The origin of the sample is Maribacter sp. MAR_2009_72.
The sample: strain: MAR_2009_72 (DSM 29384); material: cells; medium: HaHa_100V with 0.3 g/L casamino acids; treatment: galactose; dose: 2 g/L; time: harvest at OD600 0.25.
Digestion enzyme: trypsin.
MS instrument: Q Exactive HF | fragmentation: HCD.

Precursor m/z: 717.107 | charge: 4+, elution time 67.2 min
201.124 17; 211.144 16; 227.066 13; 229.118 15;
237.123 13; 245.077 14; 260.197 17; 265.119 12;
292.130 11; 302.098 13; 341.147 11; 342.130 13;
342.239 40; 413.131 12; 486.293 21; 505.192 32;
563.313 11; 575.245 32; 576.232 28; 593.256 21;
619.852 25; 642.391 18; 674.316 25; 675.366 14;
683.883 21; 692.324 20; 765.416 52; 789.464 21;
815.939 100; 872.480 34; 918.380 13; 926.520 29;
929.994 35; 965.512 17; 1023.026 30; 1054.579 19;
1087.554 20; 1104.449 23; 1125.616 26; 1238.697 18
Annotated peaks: 260.197 [y2 +LK], 486.293 [y4 +PE], 642.391 [y5 +R], 789.464 [y6 +F], 926.520 [y7 +H], 1054.579 [y8 +Q], 1125.616 [y9 +A], 563.313 [y9++], 1238.697 [y10 +L], 619.852 [y10++], 683.883 [y11++ +Q], 765.416 [y12++ +Y], 815.939 [y13++ +T], 872.480 [y14++ +I], 929.994 [y15++ +D], 965.512 [y16++ +A], 1023.026 [y17++ +D], 1087.554 [y18++ +E], 593.256 [b5], 692.324 [b6 +V], 675.366 [y11-NH3++], 341.147 [b3-H2O], 342.130 [b3-NH3], 505.192 [b4-NH3], 575.245 [b5-H2O], 576.232 [b5-NH3], 674.316 [b6-H2O], 918.380 [b8-H2O], 1104.449 [b10-H2O], 201.124 [int. VE-CO], 227.066 [int. ED-H2O], 229.118 [int. VE], 237.123 [int. TY-CO], 245.077 [int. ED], 265.119 [int. TY], 292.130 [int. YQ], 302.098 [int. DAD]
Possible peptides:
- QTEYAVEDADITYQLAQHFRPELK - 99%
Mods: none
Formula: C128H193N33O42
Intensity explained: 93%
Cleavages seen: 17 of 23